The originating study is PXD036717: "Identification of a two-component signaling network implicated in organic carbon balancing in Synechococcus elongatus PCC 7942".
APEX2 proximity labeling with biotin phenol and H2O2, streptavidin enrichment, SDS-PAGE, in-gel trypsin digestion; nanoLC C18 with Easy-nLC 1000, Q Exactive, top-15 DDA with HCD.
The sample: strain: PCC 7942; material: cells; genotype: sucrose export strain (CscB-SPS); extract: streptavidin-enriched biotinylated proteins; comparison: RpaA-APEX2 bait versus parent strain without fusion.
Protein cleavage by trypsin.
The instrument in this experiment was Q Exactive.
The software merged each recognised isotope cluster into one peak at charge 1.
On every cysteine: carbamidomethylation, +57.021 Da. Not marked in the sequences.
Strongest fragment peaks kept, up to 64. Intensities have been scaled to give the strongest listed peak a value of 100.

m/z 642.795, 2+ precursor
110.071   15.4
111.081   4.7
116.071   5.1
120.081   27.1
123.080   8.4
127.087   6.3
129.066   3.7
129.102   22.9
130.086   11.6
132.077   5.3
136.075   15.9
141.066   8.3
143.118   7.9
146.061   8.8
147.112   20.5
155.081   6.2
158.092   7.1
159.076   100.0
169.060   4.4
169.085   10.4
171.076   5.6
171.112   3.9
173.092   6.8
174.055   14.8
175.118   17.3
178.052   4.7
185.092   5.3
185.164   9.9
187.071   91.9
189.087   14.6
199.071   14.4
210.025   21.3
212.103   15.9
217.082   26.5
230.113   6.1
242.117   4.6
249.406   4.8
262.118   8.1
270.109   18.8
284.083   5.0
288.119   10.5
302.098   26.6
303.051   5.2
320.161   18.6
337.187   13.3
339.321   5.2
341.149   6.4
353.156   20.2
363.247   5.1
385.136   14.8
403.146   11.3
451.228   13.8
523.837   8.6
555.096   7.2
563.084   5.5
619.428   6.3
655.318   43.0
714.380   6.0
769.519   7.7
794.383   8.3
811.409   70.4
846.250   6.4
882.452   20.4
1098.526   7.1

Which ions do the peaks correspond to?
120.081 = imm F; 129.066 = internal-AG; 129.102 = y1-H2O; 130.086 = y1-NH3; 147.112 = y1; 155.081 = internal-TA-H2O; 159.076 = a2; 169.060 = b2-H2O; 173.092 = internal-TA; 187.071 = b2; 189.087 = internal-DT-CO; 199.071 = internal-DT-H2O; 212.103 = internal-TAG-H2O; 217.082 = internal-DT; 230.113 = internal-TAG; 262.118 = internal-FN; 270.109 = internal-ADT-H2O; 288.119 = internal-ADT; 302.098 = b3; 320.161 = y2-NH3; 337.187 = y2; 385.136 = b4-H2O; 403.146 = b4; 451.228 = y3; 655.318 = y5; 794.383 = y7-NH3; 811.409 = y7; 882.452 = y8; 1098.526 = y10

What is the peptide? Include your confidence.
DADTAGVGFNW[+3.9949]K
Estimated confidence: high
Also possible: n/a

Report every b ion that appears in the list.
b2, b3 and b4.

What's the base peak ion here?
The ion at m/z 159.076 is a2, corresponding to the first 2 residues (DA), charge 1+, minus CO.